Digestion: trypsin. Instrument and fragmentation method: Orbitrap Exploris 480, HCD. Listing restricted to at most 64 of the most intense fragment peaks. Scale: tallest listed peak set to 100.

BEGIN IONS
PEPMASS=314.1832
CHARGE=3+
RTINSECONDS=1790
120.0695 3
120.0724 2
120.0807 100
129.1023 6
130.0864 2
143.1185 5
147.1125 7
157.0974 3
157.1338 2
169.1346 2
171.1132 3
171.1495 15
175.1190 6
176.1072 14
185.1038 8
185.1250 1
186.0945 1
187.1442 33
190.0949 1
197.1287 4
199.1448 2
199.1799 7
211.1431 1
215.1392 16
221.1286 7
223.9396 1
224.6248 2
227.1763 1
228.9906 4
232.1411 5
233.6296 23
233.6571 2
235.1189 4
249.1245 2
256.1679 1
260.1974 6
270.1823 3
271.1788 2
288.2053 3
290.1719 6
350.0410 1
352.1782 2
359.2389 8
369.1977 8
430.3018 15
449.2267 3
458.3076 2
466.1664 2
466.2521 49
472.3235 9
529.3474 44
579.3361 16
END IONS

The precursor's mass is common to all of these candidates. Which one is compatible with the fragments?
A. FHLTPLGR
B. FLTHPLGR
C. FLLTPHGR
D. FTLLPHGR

D - FTLLPHGR. b and y ions matched to peaks: 2 for A, 4 for B, 6 for C and 9 for D.

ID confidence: 0.99
Peaks accounted for:
120.0807 Imm-F
175.1190 y1
185.1038 y3 2+
187.1442 int. TL-CO
197.1287 int. TL-H2O
199.1799 int. LL-CO
211.1431 int. LP
215.1392 int. TL
221.1286 a2
227.1763 int. LL
232.1411 y2
233.6296 y4 2+
235.1189 int. PH
249.1245 b2
290.1719 y5 2+
369.1977 y3
449.2267 y4-NH3
466.2521 y4
579.3361 y5